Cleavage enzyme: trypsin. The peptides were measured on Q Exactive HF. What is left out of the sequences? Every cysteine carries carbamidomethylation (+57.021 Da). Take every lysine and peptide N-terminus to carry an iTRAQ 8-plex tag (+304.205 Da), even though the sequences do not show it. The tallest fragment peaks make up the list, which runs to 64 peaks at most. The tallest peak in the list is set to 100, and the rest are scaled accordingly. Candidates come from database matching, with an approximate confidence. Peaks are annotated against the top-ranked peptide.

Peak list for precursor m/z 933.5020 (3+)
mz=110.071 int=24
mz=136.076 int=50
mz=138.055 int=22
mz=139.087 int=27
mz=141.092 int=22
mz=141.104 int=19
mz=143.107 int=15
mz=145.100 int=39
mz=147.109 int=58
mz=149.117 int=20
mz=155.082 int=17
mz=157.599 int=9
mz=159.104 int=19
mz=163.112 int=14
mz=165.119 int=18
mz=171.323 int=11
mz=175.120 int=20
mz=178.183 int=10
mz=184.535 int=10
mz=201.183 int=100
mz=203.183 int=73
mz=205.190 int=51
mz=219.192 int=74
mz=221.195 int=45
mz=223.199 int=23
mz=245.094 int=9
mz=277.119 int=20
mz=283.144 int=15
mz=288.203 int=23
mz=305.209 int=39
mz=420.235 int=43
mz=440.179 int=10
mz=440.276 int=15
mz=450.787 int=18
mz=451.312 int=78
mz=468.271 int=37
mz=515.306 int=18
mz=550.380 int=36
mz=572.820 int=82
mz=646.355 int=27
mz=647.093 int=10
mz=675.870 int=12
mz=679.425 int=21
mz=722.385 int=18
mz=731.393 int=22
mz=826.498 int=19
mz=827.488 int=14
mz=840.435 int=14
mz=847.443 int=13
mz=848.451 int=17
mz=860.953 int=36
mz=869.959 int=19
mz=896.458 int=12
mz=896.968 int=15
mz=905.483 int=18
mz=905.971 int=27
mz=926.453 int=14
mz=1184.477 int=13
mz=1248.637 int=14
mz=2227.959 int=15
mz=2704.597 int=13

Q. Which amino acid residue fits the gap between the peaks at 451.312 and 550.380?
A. The two peaks differ by 99.068; this matches valine (V), residue mass 99.068.

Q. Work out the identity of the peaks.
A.
mz,ion
451.312,y1
550.380,y2
679.425,y3
826.498,y4
468.271,b1
450.787,b2++
515.306,b3++
572.820,b4++
646.355,b5++
869.959,b10++
905.483,b11++
731.393,b7-H2O++
860.953,b10-H2O++
896.458,b11-H2O++
896.968,b11-NH3++
440.276,a1
440.179,int YFE
136.076,imm(Y)
305.209,tag ion

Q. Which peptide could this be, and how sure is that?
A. {"YKEDFSTTGTAYFEVK": "near certain"}

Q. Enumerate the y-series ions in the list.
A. y1, y2, y3 and y4.